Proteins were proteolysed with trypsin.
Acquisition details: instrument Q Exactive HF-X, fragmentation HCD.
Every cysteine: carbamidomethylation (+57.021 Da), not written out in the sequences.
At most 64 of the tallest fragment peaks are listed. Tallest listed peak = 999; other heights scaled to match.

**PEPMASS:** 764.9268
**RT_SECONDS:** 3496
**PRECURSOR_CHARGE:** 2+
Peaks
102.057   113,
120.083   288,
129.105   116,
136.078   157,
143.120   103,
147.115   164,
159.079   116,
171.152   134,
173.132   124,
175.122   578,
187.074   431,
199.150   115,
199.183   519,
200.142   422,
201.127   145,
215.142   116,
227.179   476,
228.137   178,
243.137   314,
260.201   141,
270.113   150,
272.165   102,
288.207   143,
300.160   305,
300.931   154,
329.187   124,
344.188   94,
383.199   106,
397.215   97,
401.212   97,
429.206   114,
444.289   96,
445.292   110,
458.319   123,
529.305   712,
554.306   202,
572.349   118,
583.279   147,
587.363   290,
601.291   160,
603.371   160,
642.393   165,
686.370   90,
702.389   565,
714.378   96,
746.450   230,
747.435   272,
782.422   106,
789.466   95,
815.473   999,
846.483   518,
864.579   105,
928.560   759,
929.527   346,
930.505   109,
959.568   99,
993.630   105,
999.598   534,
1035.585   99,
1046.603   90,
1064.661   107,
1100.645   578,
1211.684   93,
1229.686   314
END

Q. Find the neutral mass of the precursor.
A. First m/z − 1.00728, then × 2: 1527.839 Da.

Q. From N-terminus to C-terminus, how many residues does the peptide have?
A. 14 residues long.

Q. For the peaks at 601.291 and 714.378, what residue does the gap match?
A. The interval measures 113.087 and matches leucine or isoleucine (L/I), residue mass 113.084.

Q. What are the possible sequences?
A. {"GEIETAILDEAVLR": 0.99}

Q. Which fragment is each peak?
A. [(815.473, "y7+"), (928.560, "y8+"), (175.122, "y1+"), (1100.645, "y10+"), (702.389, "y6+"), (999.598, "y9+"), (199.183, "internal IL-CO"), (227.179, "internal IL"), (187.074, "b2+"), (1229.686, "y11+"), (243.137, "internal EI"), (300.160, "b3+"), (587.363, "y5+"), (601.291, "b6+"), (583.279, "b6-H2O+"), (288.207, "y2+"), (458.319, "y4+"), (159.079, "a2+"), (215.142, "internal EI-CO"), (429.206, "b4+"), (102.057, "immonium E"), (272.165, "a3+"), (401.212, "a4+"), (714.378, "b7+"), (344.188, "internal IET"), (1211.684, "y11-H2O+")]

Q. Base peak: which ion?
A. Identity of m/z 815.473: y7+ - the last 7 residues (LDEAVLR), charge 1+.

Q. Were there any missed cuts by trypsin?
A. The peptide contains none.

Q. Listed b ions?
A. b2, b3, b4, b6 and b7.